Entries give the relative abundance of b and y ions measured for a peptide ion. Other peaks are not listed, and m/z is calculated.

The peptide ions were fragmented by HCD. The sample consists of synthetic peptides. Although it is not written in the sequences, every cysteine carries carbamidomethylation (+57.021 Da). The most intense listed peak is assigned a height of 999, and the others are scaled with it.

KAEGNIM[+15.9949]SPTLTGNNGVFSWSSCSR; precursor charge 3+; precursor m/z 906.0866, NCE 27
(175.12, 29) "y1",(262.15, 42) "y2",(329.18, 57) "b3",(386.20, 22) "b4",(422.18, 46) "y3",
(508.72, 37) "y8^2",(509.21, 181) "y4",(523.25, 28) "b10^2",(596.25, 352) "y5",(613.33, 94) "b6",
(630.32, 53) "b12^2",(658.83, 31) "b13^2",(715.85, 35) "b14^2",(760.37, 155) "b7",(772.87, 51) "b15^2",
(779.84, 26) "y14^2",(782.33, 276) "y6",(801.38, 292) "b16^2",(847.40, 150) "b8",(850.92, 52) "b17^2",
(869.36, 463) "y7",(924.45, 31) "b18^2",(935.43, 52) "y17^2",(1016.43, 999) "y8",(1045.50, 94) "b10",
(1115.49, 113) "y9",(1158.58, 175) "b11",(1172.52, 180) "y10",(1259.63, 100) "b12",(1286.56, 52) "y11",
(1316.65, 36) "b13",(1430.69, 44) "b14",(1457.62, 80) "y13",(1558.67, 36) "y14"

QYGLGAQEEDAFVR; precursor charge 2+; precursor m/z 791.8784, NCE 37
(175.12, 625) "y1",(274.19, 158) "y2",(292.13, 238) "b2",(349.15, 337) "b3",(421.26, 165) "y3",
(462.23, 22) "b4",(492.29, 963) "y4",(590.29, 50) "b6",(607.32, 311) "y5",(718.35, 70) "b7",
(736.36, 327) "y6",(847.39, 79) "b8",(865.41, 405) "y7",(976.44, 262) "b9",(993.46, 324) "y8",
(1064.50, 319) "y9",(1121.52, 999) "y10",(1234.61, 122) "y11",(1291.63, 597) "y12",(1454.69, 40) "y13"

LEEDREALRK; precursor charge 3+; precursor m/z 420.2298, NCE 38
(147.11, 84) "y1",(243.13, 69) "b2",(303.21, 50) "y2",(386.74, 309) "y6^2",(416.30, 46) "y3",
(444.26, 313) "y7^2",(487.34, 115) "y4",(508.78, 628) "y8^2",(556.79, 27) "b9^2",(573.30, 999) "y9^2",
(616.38, 111) "y5",(843.38, 78) "b7"

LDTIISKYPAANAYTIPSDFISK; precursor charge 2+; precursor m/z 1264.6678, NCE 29
(234.14, 50) "y2",(330.17, 209) "b3",(347.23, 48) "y3",(443.25, 292) "b4",(494.30, 120) "y4",
(556.33, 105) "b5",(771.46, 60) "b7",(793.41, 999) "y7",(906.49, 107) "y8",(934.52, 542) "b8",
(943.49, 58) "y17^2",(987.00, 99) "y18^2",(1007.54, 127) "y9",(1150.61, 130) "y21^2",(1170.60, 85) "y10",
(1355.68, 68) "y12",(1358.73, 48) "b13",(1426.72, 58) "y13",(1521.79, 49) "b14",(1594.81, 526) "y15",
(1735.93, 181) "b16",(1757.87, 198) "y16",(1973.00, 65) "y18"

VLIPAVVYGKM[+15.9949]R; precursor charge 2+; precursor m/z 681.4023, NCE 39
(175.12, 220) "y1",(213.16, 999) "b2",(322.15, 15) "y2",(326.24, 31) "b3",(385.20, 38) "y6^2",
(434.74, 54) "y7^2",(450.25, 20) "y3",(470.26, 48) "y8^2",(507.27, 149) "y4",(518.78, 228) "y9^2",
(575.33, 19) "y10^2",(670.33, 308) "y5",(769.40, 240) "y6",(868.47, 134) "y7",(939.51, 118) "y8",
(1036.56, 236) "y9",(1149.64, 27) "y10"

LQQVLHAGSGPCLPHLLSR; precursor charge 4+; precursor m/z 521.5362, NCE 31
(175.12, 133) "y1",(242.15, 353) "b2",(262.15, 79) "y2",(313.19, 97) "y5^2",(360.21, 47) "b6^2",
(361.72, 481) "y6^2",(364.87, 29) "y9^3",(370.21, 51) "b3",(375.24, 122) "y3",(383.88, 11) "y10^3",
(418.26, 42) "y7^2",(469.28, 36) "b4",(488.32, 197) "y4",(496.27, 30) "b10^2",(498.28, 28) "y8^2",
(501.26, 293) "y14^3",(538.96, 158) "y15^3",(544.80, 9) "b11^2",(546.80, 164) "y9^2",(571.98, 113) "y16^3",
(575.31, 138) "y10^2",(614.66, 328) "y17^3",(618.83, 66) "y11^2",(624.81, 16) "b12^2",(625.38, 166) "y5",
(647.34, 283) "y12^2",(657.35, 128) "y18^3",(682.86, 298) "y13^2",(722.43, 999) "y6",(751.39, 246) "y14^2",
(798.41, 8) "b15^2",(807.93, 86) "y15^2",(835.51, 90) "y7",(857.46, 28) "y16^2",(995.55, 34) "y8",
(1092.60, 38) "y9",(1149.62, 14) "y10",(1293.67, 33) "y12",(1364.71, 15) "y13"

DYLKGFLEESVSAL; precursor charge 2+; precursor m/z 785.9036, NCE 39
(132.10, 646) "y1",(203.14, 592) "y2",(279.10, 999) "b2",(290.17, 152) "y3",(389.24, 15) "y4",
(392.18, 296) "b3",(419.23, 59) "b7^2",(483.75, 45) "b8^2",(520.28, 67) "b4",(548.27, 47) "b9^2",
(577.30, 215) "b5",(591.79, 25) "b10^2",(724.37, 355) "b6",(837.45, 307) "b7",(966.49, 238) "b8",
(1095.54, 126) "b9",(1182.57, 74) "b10"

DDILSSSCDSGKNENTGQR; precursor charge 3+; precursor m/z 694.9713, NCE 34
(175.12, 388) "y1",(231.06, 404) "b2",(344.15, 486) "b3",(360.20, 193) "y3",(461.25, 155) "y4",
(545.77, 115) "y10^2",(575.29, 305) "y5",(603.28, 151) "y11^2",(683.29, 219) "y12^2",(704.33, 349) "y6",
(726.81, 219) "y13^2",(770.33, 490) "y14^2",(813.84, 999) "y15^2",(818.38, 368) "y7",(870.38, 494) "y16^2",
(1003.49, 266) "y9",(1090.52, 271) "y10",(1205.55, 295) "y11"

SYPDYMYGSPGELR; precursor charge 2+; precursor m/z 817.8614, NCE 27
(175.12, 33) "y1",(251.10, 76) "b2",(288.20, 56) "y2",(348.16, 35) "b3",(463.18, 13) "b4",
(474.27, 11) "y4",(571.32, 231) "y5",(626.25, 12) "b5",(658.35, 95) "y6",(692.81, 999) "y12^2",
(715.37, 476) "y7",(757.29, 24) "b6",(774.35, 36) "y13^2",(878.44, 512) "y8",(1009.48, 261) "y9",
(1172.54, 163) "y10",(1287.57, 102) "y11",(1384.62, 240) "y12"

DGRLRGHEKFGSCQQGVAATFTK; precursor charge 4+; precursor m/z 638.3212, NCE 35
(147.11, 281) "y1",(248.16, 217) "y2",(395.23, 185) "y3",(442.24, 25) "b4",(447.57, 35) "b12^3",
(461.24, 140) "b8^2",(496.28, 155) "y4",(500.91, 80) "b13^3",(525.28, 107) "b9^2",(543.60, 242) "b14^3",
(567.31, 170) "y5",(586.28, 83) "b15^3",(605.29, 45) "b16^3",(627.33, 68) "b11^2",(638.35, 999) "y6",
(670.84, 116) "b12^2",(737.42, 115) "y7",(750.86, 130) "b13^2",(793.41, 47) "y21^3",(794.44, 367) "y8",
(814.89, 165) "b14^2",(878.92, 45) "b15^2",(922.50, 81) "y9"